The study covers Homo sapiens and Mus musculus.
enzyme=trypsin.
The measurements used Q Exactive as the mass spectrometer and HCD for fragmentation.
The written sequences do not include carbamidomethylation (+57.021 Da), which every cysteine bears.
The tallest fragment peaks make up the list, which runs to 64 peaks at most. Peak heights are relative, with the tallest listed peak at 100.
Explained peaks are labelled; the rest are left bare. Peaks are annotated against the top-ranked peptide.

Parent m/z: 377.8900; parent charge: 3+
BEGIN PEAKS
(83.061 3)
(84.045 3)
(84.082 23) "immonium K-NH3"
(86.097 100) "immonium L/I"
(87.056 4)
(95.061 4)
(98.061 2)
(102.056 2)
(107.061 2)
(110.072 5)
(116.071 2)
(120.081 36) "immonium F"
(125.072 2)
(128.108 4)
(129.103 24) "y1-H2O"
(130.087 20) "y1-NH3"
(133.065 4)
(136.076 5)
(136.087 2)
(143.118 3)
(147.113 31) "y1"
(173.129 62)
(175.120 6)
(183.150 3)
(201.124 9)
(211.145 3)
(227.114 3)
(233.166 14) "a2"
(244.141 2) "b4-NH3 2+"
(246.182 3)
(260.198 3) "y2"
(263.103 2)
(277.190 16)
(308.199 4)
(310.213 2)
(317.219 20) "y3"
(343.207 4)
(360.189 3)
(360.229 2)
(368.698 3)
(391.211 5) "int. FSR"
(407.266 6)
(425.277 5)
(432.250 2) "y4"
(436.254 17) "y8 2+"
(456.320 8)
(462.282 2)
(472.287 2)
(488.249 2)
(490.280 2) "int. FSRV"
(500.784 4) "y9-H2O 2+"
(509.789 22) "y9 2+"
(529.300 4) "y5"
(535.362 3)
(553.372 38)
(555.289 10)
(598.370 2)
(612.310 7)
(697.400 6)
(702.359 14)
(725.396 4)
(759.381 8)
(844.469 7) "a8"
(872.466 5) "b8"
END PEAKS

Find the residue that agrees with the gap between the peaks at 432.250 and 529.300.
A residue mass of 97.053, that of proline (P), matches the observed gap of 97.050.

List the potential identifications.
1. LFSRVPN[Deamidated]GLK: high, 99%

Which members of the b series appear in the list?
b8.

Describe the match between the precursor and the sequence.
The m/z should be 377.8889 in theory, so the error is +3.0 ppm.

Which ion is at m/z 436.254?
Peak m/z 436.254 -> y8 2+: the last 8 residues (SRVPNGLK), charge 2+.

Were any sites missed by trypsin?
The number of missed sites is 1: after R4.